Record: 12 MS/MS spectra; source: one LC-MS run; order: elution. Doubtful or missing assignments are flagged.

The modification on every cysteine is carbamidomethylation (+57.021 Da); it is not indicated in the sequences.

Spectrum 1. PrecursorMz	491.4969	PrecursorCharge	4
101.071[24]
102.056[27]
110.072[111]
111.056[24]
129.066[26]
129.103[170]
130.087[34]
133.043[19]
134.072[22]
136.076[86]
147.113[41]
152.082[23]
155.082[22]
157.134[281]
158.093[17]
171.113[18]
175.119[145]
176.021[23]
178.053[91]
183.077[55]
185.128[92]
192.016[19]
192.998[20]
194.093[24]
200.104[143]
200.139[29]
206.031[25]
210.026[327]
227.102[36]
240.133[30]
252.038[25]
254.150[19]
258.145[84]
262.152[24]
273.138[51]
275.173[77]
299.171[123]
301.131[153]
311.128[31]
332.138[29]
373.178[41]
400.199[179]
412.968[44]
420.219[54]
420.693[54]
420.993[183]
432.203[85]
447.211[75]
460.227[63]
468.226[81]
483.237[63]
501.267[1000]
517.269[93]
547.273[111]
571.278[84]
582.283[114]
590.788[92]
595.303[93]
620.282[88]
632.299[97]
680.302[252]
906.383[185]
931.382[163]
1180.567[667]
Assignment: ALAQVYHPDKHSDPEQK, 0.90
Precursor mass error: -0.5 ppm
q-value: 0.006
Order not fixed by the main ion series: A1-L2, A3-H7, P8-K10, H11-D13, P14-E15
Fragment matches:
* 101.07 = Imm-Q
* 102.06 = Imm-E
* 110.07 = Imm-H
* 129.10 = y(1)-H2O
* 130.09 = y(1)-NH3
* 136.08 = Imm-Y
* 147.11 = y(1)
* 157.13 = a(2)
* 185.13 = b(2)
* 258.15 = y(2)-NH3
* 275.17 = y(2)
* 299.17 = internal AQV
* 400.20 = internal VYH
* 420.69 = y(7) 2+
* 501.27 = y(4)
* 590.79 = y(10) 2+
* 680.30 = internal PDKHSD
* 1180.57 = y(10)

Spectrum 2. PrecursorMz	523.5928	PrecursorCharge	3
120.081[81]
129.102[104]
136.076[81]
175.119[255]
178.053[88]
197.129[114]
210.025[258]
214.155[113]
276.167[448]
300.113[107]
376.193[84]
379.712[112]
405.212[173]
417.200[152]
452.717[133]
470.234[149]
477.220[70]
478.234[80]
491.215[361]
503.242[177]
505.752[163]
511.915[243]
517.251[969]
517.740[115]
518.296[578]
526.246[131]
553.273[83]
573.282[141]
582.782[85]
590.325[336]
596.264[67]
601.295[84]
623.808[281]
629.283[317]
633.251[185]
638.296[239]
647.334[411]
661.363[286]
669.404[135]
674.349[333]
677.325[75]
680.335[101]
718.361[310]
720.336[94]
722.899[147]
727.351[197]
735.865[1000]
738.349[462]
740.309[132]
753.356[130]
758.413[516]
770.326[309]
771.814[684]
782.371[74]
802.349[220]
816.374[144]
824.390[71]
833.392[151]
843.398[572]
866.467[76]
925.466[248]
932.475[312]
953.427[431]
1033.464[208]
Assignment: none found

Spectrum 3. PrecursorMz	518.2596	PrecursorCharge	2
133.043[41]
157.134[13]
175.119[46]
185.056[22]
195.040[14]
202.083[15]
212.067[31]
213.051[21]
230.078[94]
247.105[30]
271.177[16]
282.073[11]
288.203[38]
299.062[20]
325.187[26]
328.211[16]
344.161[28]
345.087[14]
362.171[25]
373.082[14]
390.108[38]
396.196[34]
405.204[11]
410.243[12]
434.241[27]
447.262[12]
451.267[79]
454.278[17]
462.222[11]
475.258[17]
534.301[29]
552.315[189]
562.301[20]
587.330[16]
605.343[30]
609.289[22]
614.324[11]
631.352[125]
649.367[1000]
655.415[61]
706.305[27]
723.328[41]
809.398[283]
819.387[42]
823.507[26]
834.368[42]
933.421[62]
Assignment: ALQNFDEAK, 0.70; else another sequence or form, 0.30
Fragment matches:
* 157.13 = a(2)
* 362.17 = y(6) 2+
* 462.22 = y(4)
* 609.29 = y(5)
* 706.31 = y(6)-NH3
* 723.33 = y(6)
* 834.37 = y(7)-NH3

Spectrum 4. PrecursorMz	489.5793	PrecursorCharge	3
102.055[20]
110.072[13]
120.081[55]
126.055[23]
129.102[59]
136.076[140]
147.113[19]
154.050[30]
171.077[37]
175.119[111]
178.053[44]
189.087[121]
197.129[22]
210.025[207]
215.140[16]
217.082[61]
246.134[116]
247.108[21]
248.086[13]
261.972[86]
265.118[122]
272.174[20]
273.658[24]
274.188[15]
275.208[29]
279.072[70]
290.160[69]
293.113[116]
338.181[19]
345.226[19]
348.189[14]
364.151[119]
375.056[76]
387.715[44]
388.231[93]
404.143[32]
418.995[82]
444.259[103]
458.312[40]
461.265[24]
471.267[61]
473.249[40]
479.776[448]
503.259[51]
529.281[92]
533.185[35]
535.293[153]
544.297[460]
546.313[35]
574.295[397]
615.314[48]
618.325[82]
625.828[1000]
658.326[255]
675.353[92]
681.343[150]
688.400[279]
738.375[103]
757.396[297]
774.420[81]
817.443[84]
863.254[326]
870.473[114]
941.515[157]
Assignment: no reliable match

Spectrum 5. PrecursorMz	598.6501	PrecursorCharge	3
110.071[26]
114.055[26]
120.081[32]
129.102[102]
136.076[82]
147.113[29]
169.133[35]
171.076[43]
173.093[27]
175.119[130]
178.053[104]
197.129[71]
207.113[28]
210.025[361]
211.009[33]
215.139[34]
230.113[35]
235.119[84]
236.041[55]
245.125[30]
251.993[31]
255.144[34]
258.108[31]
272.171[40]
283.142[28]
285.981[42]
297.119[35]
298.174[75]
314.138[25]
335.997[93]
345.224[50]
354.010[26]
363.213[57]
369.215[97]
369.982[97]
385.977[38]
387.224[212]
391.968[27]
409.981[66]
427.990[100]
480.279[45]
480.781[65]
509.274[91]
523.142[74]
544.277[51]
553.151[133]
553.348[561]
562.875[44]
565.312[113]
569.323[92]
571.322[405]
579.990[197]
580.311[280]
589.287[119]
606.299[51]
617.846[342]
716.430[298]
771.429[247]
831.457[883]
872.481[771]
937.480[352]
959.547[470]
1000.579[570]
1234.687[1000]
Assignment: not identified

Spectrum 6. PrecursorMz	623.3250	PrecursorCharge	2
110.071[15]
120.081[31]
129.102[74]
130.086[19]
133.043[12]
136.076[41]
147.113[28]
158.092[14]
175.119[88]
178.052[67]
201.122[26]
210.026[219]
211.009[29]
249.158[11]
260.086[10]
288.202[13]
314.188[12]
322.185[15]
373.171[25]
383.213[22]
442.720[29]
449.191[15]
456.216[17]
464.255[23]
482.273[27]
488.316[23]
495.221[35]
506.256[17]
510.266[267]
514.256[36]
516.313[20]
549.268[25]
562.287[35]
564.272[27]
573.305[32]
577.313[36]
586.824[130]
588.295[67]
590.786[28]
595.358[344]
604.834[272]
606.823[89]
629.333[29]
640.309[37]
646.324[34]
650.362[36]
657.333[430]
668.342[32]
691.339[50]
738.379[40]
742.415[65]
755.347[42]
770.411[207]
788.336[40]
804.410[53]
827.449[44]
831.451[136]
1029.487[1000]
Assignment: QRTEAALGSDVV, 0.25; else another sequence or form, 0.75
Fragment matches:
* 260.09 = internal GSD
* 373.17 = internal TEAA
* 506.26 = b(10)-H2O 2+
* 629.33 = a(6)
* 640.31 = b(6)-NH3
* 657.33 = b(6)
* 742.42 = a(7)
* 770.41 = b(7)
* 827.45 = b(8)
* 1029.49 = b(10)

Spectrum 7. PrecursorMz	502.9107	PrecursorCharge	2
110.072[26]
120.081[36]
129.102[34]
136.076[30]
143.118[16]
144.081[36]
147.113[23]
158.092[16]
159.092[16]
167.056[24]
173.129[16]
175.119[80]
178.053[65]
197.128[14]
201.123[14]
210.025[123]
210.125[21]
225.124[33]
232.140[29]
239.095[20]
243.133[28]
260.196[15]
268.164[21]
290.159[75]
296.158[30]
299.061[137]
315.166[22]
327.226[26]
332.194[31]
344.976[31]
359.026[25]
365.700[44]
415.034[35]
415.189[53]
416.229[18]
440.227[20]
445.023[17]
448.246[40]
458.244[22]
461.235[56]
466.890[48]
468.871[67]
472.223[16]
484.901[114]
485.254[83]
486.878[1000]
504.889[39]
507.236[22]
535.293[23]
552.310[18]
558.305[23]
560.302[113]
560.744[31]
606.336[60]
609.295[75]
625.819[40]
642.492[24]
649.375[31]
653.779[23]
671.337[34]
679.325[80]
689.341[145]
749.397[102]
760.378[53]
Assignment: not identified

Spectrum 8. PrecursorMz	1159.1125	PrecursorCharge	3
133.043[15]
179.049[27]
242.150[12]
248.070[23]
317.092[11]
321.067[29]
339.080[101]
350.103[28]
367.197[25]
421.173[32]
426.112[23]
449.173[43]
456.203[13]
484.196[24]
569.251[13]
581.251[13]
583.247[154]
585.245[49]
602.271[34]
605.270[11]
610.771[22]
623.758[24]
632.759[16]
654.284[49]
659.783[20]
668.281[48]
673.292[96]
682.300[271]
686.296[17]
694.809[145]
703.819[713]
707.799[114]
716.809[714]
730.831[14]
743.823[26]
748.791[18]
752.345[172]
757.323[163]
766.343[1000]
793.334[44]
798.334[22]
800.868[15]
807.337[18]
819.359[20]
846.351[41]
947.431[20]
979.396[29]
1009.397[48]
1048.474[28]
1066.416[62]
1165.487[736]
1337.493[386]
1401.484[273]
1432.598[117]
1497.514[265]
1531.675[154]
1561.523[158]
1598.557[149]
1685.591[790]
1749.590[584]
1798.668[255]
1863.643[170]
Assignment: not identified

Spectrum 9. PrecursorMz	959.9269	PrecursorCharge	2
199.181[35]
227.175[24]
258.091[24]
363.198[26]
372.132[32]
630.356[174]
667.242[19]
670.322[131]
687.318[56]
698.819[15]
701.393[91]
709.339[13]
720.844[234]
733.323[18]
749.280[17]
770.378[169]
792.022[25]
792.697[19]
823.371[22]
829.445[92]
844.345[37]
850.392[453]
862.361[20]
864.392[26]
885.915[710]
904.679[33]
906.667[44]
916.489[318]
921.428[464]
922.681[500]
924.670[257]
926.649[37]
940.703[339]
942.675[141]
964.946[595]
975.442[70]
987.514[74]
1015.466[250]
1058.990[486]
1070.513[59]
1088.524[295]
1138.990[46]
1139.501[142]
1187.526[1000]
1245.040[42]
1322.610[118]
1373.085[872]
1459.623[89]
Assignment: no peptide assigned

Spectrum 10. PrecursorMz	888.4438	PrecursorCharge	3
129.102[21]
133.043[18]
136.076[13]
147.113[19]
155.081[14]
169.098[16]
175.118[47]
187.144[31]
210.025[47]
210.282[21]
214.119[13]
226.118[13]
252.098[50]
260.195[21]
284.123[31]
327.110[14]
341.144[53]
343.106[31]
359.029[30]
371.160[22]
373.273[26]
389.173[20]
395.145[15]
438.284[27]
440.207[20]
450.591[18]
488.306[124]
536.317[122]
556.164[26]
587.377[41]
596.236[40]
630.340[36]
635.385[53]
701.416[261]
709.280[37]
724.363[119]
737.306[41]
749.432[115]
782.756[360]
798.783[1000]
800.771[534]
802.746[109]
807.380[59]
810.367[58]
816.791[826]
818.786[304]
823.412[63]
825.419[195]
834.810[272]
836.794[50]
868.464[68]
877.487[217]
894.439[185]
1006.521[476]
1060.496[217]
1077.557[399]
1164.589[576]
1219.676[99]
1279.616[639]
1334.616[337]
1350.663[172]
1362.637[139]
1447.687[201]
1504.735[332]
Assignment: unknown

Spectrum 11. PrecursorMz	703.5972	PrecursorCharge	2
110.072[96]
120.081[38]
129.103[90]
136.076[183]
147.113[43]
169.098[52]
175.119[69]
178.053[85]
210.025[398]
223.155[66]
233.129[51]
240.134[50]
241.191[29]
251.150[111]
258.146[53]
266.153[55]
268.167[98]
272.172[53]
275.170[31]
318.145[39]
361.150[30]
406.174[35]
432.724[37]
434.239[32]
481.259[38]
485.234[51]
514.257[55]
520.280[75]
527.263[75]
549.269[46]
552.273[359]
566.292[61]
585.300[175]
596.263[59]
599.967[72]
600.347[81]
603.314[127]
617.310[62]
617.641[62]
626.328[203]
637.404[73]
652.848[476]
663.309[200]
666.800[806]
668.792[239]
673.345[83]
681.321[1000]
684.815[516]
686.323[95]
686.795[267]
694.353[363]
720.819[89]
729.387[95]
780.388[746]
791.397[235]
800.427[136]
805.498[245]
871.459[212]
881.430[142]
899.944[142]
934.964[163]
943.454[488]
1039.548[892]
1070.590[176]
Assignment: unidentified

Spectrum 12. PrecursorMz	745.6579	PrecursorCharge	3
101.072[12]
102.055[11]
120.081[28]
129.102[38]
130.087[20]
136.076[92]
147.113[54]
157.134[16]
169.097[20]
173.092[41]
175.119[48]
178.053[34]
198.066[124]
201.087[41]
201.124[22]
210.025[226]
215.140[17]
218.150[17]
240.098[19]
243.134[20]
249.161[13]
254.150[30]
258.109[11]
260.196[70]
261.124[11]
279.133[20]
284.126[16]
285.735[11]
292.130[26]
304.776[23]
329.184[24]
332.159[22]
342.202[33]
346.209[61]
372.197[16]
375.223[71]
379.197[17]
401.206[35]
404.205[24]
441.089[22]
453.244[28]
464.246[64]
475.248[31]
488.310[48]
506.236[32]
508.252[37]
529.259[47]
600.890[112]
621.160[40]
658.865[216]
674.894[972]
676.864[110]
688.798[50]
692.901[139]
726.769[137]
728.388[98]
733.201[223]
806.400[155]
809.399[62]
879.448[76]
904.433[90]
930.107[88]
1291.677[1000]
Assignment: no reliable match

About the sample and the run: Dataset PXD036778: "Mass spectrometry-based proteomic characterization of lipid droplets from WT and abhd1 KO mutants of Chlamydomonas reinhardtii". The sample was obtained from Chlamydomonas reinhardtii. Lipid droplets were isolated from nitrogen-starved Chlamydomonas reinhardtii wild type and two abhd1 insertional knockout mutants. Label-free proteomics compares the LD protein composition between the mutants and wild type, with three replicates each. Conditions of this sample: material: isolated lipid droplets; treatment: nitrogen starvation; genotype: abhd1-1 knockout. The peptides come from proteins digested with trypsin. Instrument for these spectra: Q Exactive HF.